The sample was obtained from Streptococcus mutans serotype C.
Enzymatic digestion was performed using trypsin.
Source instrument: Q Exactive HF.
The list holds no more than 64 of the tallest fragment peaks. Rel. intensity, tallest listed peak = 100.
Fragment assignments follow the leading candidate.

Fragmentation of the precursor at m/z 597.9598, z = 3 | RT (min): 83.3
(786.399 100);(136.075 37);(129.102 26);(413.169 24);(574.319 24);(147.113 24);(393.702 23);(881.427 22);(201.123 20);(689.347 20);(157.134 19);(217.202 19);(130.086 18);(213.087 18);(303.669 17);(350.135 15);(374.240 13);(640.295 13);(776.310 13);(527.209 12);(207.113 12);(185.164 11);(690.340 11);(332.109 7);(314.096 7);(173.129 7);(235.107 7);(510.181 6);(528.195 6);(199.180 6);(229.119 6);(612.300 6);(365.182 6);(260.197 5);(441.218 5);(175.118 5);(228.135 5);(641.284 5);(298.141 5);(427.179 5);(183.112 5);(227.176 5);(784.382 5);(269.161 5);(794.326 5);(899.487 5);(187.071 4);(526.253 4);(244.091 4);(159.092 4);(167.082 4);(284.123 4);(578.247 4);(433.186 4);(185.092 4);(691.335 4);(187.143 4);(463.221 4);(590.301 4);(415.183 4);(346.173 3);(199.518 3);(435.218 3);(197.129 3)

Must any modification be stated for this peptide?
Yes. To be listed: deamidation on N3.

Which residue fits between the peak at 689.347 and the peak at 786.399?
Gap: 97.052 | Match: proline (P) | Residue mass: 97.053

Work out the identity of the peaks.
147.113 y1, 260.197 y2, 374.240 y3, 574.319 y5, 689.347 y6, 786.399 y7, 393.702 y7(2+), 899.487 y8, 235.107 b2, 350.135 b3, 463.221 b4, 578.247 b5, 794.326 b7, 129.102 y1-H2O, 130.086 y1-NH3, 776.310 b7-H2O, 207.113 a2, 173.129 int TV-CO, 183.112 int TV-H2O, 185.092 int PD-CO, 187.071 int AN[Deamidated], 201.123 int TV, 213.087 int PD, 228.135 int NL, 229.119 int N[Deamidated]L, 244.091 int EN, 284.123 int PDA, 314.096 int DDT-H2O, 332.109 int DDT, 413.169 int PDAE, 415.183 int AN[Deamidated]LD, 527.209 int PDAEN, 640.295 int PDAENL, 136.075 imm(Y)

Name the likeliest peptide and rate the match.
#1 YAN[Deamidated]LDDTVIPDAENLK, almost certain

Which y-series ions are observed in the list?
y1, y2, y3, y5, y6, y7 and y8.

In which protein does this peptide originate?
2,3-bisphosphoglycerate-dependent phosphoglycerate mutase (gpmA, P59161), residues 138 to 153.

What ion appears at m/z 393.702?
The ion y7(2+) gives the peak at m/z 393.702; it corresponds to the last 7 residues (PDAENLK), charge 2+.